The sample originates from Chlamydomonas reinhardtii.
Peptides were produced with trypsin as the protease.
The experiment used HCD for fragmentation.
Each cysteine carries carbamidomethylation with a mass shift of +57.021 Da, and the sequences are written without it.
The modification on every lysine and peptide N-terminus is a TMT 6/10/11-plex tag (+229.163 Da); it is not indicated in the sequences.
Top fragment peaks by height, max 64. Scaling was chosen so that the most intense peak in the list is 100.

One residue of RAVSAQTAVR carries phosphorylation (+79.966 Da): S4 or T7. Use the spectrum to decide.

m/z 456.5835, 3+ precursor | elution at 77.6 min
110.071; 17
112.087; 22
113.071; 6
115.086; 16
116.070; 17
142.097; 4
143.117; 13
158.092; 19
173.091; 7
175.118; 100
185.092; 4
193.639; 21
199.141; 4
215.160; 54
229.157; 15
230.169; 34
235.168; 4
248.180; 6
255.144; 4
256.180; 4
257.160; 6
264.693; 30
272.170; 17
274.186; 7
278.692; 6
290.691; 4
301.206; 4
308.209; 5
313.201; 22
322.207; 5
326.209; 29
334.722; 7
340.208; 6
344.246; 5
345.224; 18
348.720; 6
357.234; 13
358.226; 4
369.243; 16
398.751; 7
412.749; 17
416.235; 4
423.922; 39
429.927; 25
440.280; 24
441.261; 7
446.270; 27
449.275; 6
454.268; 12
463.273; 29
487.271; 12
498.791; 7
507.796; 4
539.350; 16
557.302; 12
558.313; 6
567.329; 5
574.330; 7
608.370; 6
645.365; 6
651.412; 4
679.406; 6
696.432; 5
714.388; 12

Result: site S4, RAVS(ph)AQTAVR. Evidence: y4 at 446.270, y5 at 574.330 and y6 at 645.365. Fits S4. Does not fit T7.

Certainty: 99%
Identified fragments: [(175.12, "y1"), (274.19, "y2"), (345.22, "y3"), (446.27, "y4"), (574.33, "y5"), (645.37, "y6"), (193.64, "b1²⁺"), (229.16, "b2²⁺"), (278.69, "b3²⁺"), (158.09, "y1-NH3"), (257.16, "y2-NH3"), (557.30, "y5-NH3"), (714.39, "y7-H3PO4"), (440.28, "b2-NH3"), (539.35, "b3-NH3"), (313.20, "b4-H3PO4²⁺"), (696.43, "b5-H3PO4"), (348.72, "b5-H3PO4²⁺"), (412.75, "b6-H3PO4²⁺"), (463.27, "b7-H3PO4²⁺"), (498.79, "b8-H3PO4²⁺"), (423.92, "prec-H3PO4³⁺"), (173.09, "int TA"), (112.09, "R-NH3 immonium"), (230.17, "whole tag")]